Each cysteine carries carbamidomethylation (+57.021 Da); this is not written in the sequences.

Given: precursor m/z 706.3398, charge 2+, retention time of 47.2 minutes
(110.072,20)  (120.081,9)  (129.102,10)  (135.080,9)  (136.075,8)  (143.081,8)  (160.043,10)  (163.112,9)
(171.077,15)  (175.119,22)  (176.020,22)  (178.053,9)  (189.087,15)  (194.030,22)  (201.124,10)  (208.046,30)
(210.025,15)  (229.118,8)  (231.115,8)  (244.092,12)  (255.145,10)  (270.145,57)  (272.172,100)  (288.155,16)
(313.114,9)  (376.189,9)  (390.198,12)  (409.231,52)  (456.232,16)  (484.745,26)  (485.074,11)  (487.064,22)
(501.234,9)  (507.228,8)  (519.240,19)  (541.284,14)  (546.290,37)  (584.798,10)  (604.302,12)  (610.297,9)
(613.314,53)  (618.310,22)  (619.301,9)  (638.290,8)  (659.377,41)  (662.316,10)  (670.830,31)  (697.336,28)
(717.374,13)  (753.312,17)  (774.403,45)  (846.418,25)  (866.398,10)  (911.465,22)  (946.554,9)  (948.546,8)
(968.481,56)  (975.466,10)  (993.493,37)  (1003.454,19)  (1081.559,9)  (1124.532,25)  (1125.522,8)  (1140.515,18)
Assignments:
270.145 b3-H2O
993.493 y8
697.336 prec-H2O++
846.418 y7
1124.532 y9
618.310 y5
519.240 y4
288.155 b3
171.077 b2-H2O
189.087 b2
717.374 y6
390.198 y3
129.102 y1-H2O
975.466 y8-H2O
501.234 y4-H2O
376.189 int FEV
120.081 immonium F
507.228 int VMFE
Interpretation: STVMFEVVENEK (prob. 0.99)
Modified residues: none | Molecular formula: C61H98N14O22S | Mass error: -3.6 ppm | Share of listed intensity explained: 27% | Backbone bonds with an ion: 8 of 11 | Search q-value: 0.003 | Residues whose order the peaks leave open: S1-T2, N10-K12

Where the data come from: The peptides come from proteins digested with trypsin. The peptide ions were fragmented by HCD; the mass spectrometer was Q Exactive.